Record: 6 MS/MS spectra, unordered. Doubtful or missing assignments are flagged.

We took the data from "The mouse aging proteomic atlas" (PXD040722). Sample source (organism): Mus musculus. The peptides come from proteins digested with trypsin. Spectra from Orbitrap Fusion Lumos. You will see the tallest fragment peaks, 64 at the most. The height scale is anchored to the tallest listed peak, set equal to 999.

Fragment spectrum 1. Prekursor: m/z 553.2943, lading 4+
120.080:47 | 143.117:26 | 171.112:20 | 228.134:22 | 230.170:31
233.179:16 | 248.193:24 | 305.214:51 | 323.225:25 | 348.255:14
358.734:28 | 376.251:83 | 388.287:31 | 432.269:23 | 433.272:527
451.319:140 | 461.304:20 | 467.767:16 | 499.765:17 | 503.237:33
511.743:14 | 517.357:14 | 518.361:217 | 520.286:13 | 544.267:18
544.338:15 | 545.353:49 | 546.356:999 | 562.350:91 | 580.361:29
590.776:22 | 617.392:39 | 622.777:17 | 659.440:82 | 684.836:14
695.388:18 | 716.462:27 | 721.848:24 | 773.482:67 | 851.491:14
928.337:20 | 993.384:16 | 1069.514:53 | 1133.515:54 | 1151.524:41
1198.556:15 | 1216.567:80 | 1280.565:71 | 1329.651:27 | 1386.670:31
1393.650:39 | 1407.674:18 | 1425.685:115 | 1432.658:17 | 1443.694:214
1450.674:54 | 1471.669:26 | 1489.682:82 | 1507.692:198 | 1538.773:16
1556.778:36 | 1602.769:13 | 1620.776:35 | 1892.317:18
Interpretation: [TMTpro]-AGLLGTLEEM[Oxidation]RDEK[TMTpro] plus an aluminium ion in place of three protons (+23.958 Da), site not determined
Chance of being right: 0.90
Runners-up: none
Source protein: Myosin-4 (Myh4, Q5SX39); Observed mass: 2209.148 Da
Annotation: 143.117 internal-GL-28, 171.112 internal-GL, 305.214 intact tag, 348.255 a1, 376.251 b1, 433.272 b2, 451.319 y1, 467.767 y5-64^2+, 499.765 y5^2+, 518.361 a3, 546.356 b3, 562.350 y2-18, 580.361 y2, 659.440 b4, 695.388 y3, 716.462 b5, 851.491 y4, 1133.515 y6-18, 1151.524 y6, 1216.567 y7-64, 1280.565 y7, 1329.651 y8-64, 1393.650 y8

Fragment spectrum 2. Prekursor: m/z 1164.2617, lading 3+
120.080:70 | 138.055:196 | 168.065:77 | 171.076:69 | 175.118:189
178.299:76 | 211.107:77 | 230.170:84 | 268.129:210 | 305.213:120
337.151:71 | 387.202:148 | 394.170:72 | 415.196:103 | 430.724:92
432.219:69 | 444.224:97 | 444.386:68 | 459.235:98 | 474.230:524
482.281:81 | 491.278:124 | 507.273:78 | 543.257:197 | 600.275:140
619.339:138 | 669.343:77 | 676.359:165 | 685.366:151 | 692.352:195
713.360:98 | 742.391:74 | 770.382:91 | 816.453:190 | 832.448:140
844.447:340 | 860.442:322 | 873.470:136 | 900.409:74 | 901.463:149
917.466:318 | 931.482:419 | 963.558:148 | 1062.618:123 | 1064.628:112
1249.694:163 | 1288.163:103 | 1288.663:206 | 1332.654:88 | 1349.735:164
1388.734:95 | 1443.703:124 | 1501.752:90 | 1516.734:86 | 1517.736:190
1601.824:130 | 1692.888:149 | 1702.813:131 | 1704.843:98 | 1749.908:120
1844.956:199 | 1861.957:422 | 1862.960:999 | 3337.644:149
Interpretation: [TMTpro]-GEQGP[Oxidation]AGPP[Oxidation]GFQGLP[Oxidation]GPSGTTGEVGK[TMTpro]P[Oxidation]GER
Chance of being right: 0.35
Runners-up: anything else (prob. 0.65)
Observed mass: 3489.763 Da
Annotation: 120.080 Imm-F, 175.118 y1, 268.129 internal-GPP[Oxidation], 305.213 intact tag, 415.196 internal-PP[Oxidation]GF, 474.230 y4, 482.281 y6^2+, 491.278 b2, 543.257 internal-PP[Oxidation]GFQ, 600.275 internal-PP[Oxidation]GFQG, 619.339 b3, 676.359 b4, 832.448 a6, 860.442 b6, 917.466 b7, 931.482 y16^2+, 963.558 y6, 1062.618 y7, 1349.735 y10, 1516.734 b13, 1861.957 y16

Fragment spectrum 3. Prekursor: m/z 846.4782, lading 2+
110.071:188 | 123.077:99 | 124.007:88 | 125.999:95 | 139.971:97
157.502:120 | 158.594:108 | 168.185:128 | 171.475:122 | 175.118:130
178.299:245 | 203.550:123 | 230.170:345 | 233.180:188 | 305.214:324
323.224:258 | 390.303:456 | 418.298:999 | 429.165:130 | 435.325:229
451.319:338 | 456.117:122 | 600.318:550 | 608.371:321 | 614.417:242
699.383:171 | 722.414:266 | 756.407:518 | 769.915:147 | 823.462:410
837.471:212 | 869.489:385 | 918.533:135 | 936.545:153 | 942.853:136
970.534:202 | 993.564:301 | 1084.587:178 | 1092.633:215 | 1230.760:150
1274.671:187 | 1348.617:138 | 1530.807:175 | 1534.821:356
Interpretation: [+304.2071]-LW[+3.9949]NTLGVC[+45.9877]K[+304.2071]
Chance of being right: 0.40
Runners-up: anything else (prob. 0.60)
Observed mass: 1690.942 Da
Annotation: 305.214 intact tag, 390.303 a1, 418.298 b1, 451.319 y1, 600.318 y2, 608.371 b2, 699.383 y3, 722.414 b3, 756.407 y4, 823.462 b4, 837.471 p-18^2+, 869.489 y5, 918.533 b5-18, 936.545 b5, 970.534 y6, 993.564 b6, 1084.587 y7, 1092.633 b7

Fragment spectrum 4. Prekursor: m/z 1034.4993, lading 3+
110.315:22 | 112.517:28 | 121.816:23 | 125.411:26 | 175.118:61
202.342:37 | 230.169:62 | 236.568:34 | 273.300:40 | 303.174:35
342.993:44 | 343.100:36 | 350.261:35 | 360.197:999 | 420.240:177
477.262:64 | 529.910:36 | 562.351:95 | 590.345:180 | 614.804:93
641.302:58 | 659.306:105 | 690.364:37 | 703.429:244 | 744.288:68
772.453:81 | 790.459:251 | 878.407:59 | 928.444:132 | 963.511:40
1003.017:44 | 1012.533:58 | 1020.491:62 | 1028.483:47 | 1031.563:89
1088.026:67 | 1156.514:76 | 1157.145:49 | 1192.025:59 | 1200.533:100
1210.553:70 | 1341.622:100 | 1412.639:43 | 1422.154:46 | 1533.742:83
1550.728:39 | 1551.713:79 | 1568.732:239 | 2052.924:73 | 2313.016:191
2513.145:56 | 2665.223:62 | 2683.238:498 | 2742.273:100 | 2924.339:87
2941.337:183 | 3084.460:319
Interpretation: [TMTpro]-DGLLSPGSW[Oxidation]NGEPGGEGSRPATPSDGAGR
Chance of being right: 0.30
Runners-up: [TMTpro]-DGLLSP[Oxidation]GSWNGEPGGEGSRPATPSDGAGR (prob. 0.05); anything else (prob. 0.65)
Observed mass: 3100.476 Da
Annotation for the first candidate: 175.118 y1, 303.174 y3, 360.197 y4, 420.240 b1, 477.262 b2, 562.351 a3, 590.345 b3, 614.804 y13^2+, 641.302 y7-18, 659.306 y7, 703.429 b4, 772.453 b5-18, 790.459 b5, 928.444 y10, 1028.483 p-18^3+, 1031.563 b8, 1156.514 y24^2+, 1341.622 y28^2+, 1533.742 b12, 1550.728 y17-18, 1551.713 y17-17, 1568.732 y17, 2665.223 y28-17, 2742.273 b25

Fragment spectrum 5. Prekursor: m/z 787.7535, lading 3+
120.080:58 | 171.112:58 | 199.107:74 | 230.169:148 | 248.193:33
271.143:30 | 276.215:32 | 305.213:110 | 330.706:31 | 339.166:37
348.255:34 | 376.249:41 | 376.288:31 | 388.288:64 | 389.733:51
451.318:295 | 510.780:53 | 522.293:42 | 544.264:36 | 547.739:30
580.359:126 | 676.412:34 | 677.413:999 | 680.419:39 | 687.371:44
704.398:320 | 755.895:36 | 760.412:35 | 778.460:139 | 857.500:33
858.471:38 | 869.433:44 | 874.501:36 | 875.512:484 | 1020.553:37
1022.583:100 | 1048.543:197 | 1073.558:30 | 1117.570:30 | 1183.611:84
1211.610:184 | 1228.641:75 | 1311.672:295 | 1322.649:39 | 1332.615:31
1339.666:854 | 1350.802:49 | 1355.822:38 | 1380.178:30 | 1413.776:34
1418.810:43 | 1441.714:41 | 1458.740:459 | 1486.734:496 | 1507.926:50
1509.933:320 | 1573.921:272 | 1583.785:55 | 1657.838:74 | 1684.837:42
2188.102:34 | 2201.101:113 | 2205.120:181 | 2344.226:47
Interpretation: [TMTpro]-ARGDGPW[Trp->Kynurenin]YQFPTPEK[TMTpro]
Chance of being right: 0.90
Runners-up: none
Mods: a TMTpro tag on the N-terminus, oxidation to kynurenine on W7 and a TMTpro tag on K15; Mass error: -1.0 ppm; Source protein: NADH dehydrogenase [ubiquinone] 1 beta subcomplex subunit 5, mitochondrial (Ndufb5, Q9CQH3); Observed mass: 2360.239 Da
Annotation: 120.080 Imm-F, 171.112 internal-PT-28, 199.107 internal-PT, 305.213 intact tag, 348.255 a1, 376.249 b1, 389.733 y4^2+, 451.318 y1, 580.359 y2, 677.413 y3, 687.371 b4-17, 704.398 b4, 778.460 y4, 857.500 y5-18, 858.471 b6, 875.512 y5, 1020.553 a7, 1022.583 y6, 1048.543 b7, 1183.611 a8, 1211.610 b8, 1311.672 a9, 1322.649 b9-17, 1339.666 b9, 1458.740 a10, 1486.734 b10, 1583.785 b11, 1657.838 y11, 1684.837 b12

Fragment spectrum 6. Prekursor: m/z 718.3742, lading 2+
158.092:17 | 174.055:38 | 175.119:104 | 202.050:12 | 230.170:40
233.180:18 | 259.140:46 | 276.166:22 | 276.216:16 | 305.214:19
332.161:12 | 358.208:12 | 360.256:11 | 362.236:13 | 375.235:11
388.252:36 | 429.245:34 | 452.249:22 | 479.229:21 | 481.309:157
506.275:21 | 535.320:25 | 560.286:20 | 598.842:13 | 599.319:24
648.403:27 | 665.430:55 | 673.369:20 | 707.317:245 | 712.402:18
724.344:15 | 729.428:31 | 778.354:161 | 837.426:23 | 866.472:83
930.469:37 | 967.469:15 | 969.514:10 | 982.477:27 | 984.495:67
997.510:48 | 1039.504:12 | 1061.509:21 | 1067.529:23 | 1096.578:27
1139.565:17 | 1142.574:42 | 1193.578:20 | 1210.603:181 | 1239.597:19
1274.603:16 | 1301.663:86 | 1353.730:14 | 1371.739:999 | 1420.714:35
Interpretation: [TMTpro]-M[Oxidation]FLW[Dioxidation]MVTR
Chance of being right: 0.90
Runners-up: none
Mods: a TMTpro tag on the N-terminus, oxidation on M1 and dioxidation on W4; Mass error: +1.0 ppm; Observed mass: 1434.734 Da
Annotation: 158.092 y1-17, 175.119 y1, 259.140 y2-17, 276.166 y2, 305.214 intact tag, 332.161 internal-MVT, 358.208 y3-17, 375.235 y3, 452.249 b1, 479.229 internal-FLW[Dioxidation], 506.275 y4, 535.320 b2-64, 599.319 b2, 648.403 b3-64, 707.317 y5-17, 712.402 b3, 724.344 y5, 837.426 y6, 866.472 b4-64, 930.469 b4, 967.469 y7-17, 984.495 y7, 997.510 b5-64, 1061.509 b5, 1096.578 b6-64, 1142.574 b6-18